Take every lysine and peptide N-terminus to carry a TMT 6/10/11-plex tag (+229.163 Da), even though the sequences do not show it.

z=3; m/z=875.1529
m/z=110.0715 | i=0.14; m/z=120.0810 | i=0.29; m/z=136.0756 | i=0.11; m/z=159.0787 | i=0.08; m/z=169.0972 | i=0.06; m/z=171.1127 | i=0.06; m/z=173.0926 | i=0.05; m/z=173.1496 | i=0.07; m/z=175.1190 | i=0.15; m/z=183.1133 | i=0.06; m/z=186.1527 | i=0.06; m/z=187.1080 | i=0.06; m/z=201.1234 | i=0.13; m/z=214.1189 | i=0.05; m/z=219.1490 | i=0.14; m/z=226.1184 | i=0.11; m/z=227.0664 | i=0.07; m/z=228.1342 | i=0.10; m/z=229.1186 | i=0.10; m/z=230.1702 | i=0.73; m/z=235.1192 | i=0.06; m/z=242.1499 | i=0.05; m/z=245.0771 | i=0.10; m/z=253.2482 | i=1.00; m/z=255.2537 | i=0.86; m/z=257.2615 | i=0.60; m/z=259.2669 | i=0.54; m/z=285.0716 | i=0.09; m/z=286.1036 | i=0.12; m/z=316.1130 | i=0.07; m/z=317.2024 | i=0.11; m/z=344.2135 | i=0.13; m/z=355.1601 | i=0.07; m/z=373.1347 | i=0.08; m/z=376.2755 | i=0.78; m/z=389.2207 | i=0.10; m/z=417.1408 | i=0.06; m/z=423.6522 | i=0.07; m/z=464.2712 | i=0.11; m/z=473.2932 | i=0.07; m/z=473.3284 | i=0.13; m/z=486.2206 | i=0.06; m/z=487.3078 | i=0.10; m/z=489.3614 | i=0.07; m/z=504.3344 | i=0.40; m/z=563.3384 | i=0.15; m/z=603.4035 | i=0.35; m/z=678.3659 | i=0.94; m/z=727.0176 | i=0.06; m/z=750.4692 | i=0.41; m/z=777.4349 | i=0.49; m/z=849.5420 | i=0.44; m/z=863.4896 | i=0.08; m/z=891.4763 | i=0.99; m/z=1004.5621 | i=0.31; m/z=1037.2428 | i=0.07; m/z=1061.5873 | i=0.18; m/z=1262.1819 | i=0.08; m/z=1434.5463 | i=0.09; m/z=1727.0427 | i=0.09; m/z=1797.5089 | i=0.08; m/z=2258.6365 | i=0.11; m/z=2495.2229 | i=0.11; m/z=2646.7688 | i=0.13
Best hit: SFVDVNIGAEDLDGIVFVQK (99%)
PTMs: only the fixed ones; Formula: C114[13C]8H193N25[15N]2O36; Intensity explained: 56%; Bond coverage: 13 of 19; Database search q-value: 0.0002; Species: Pisum sativum; Neutral mass: 2622.437 Da
Annotated peaks:
mz,ion
120.0810,F immonium
171.1127,internal IG
201.1234,internal DL-CO
214.1189,internal VN
227.0664,internal ED-H2O
228.1342,internal NI
229.1186,internal DL
230.1702,cleaved tag
242.1499,internal IGA
245.0771,internal ED
316.1130,internal AED
317.2024,b1
373.1347,internal GAED
376.2755,y1
464.2712,b2
487.3078,y2-NH3
504.3344,y2
563.3384,b3
603.4035,y3
678.3659,b4
750.4692,y4
777.4349,b5
849.5420,y5
891.4763,b6
1004.5621,b7
1061.5873,b8

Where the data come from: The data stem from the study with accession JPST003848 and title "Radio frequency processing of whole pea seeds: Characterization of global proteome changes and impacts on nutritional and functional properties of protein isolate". The origin of the sample is Lathyrus oleraceus subsp. oleraceus. For digestion, trypsin was used. Mass spectrometer: Q Exactive.